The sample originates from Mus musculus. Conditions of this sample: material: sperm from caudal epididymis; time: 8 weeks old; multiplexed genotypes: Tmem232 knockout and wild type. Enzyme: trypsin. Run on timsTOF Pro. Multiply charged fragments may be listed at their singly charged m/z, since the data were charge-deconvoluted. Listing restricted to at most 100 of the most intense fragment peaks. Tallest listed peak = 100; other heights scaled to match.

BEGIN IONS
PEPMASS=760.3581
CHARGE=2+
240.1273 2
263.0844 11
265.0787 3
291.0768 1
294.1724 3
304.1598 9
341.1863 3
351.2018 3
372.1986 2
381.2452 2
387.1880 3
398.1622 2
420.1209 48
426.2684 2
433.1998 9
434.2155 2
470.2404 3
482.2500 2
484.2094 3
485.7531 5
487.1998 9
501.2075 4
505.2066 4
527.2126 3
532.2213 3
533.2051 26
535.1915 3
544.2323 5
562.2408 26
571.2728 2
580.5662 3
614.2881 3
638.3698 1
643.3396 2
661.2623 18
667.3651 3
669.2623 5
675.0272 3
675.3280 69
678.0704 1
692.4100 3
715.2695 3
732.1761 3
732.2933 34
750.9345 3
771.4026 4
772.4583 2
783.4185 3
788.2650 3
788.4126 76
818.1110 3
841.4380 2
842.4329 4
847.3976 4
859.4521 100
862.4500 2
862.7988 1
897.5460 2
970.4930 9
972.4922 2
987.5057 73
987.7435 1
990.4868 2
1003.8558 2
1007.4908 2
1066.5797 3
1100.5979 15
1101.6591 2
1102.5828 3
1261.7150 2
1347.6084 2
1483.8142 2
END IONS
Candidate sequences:
- C[Pyro-carbamidomethyl]FELQALLEEER (prob. 0.75)
Precursor neutral mass: 1518.702 Da
Fragment matches:
263.0844	a2
291.0768	b2
304.1598	y2
420.1209	b3
426.2684	int LQAL
433.1998	y3
505.2066	a4
533.2051	b4
544.2323	y4-18
562.2408	y4
661.2623	b5
675.3280	y5
715.2695	b6-17
732.2933	b6
788.4126	y6
841.4380	y7-18
859.4521	y7
987.5057	y8
1100.5979	y9